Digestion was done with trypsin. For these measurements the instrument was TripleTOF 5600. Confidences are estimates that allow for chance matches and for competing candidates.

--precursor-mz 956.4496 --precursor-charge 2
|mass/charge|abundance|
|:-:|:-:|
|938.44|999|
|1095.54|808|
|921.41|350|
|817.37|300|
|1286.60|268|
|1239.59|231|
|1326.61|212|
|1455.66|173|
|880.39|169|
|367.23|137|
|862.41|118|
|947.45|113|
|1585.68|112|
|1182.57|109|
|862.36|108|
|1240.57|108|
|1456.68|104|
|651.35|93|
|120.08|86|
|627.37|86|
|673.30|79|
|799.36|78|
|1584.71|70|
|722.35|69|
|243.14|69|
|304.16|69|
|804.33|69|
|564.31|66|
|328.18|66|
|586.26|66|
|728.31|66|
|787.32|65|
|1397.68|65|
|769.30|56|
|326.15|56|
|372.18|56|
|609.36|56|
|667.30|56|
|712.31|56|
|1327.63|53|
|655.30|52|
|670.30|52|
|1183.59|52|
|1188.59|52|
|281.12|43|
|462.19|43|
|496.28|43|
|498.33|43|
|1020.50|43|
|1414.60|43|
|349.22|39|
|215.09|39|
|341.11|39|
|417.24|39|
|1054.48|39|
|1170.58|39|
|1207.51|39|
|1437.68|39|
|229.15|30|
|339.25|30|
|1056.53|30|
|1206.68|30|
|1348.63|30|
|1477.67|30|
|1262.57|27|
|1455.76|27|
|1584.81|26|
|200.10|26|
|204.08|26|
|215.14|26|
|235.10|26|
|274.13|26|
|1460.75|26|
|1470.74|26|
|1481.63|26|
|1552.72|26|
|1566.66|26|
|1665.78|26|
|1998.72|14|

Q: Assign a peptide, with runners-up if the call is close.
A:
  DVLEESGSPEFASFLER (99%)

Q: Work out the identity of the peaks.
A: 120.08 = F immonium, 304.16 = y2, 328.18 = b3, 417.24 = y3, 564.31 = y4, 586.26 = b5, 651.35 = y5, 655.30 = b6-H2O, 673.30 = b6, 712.31 = b7-H2O, 799.36 = b8-H2O, 817.37 = b8, 947.45 = prec-H2O^2+, 1095.54 = y9, 1182.57 = y10, 1239.59 = y11, 1326.61 = y12, 1437.68 = y13-H2O, 1455.66 = y13, 1477.67 = b14-H2O, 1584.71 = y14

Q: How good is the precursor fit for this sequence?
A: The theoretical m/z is 956.4522, which gives an error of -2.7 ppm.

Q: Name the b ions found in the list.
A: b3, b5, b6 and b8.

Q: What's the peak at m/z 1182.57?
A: At m/z 1182.57 the ion is y10, which denotes the last 10 residues (SPEFASFLER), charge 1+.

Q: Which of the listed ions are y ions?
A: y2, y3, y4, y5, y9, y10, y11, y12, y13 and y14.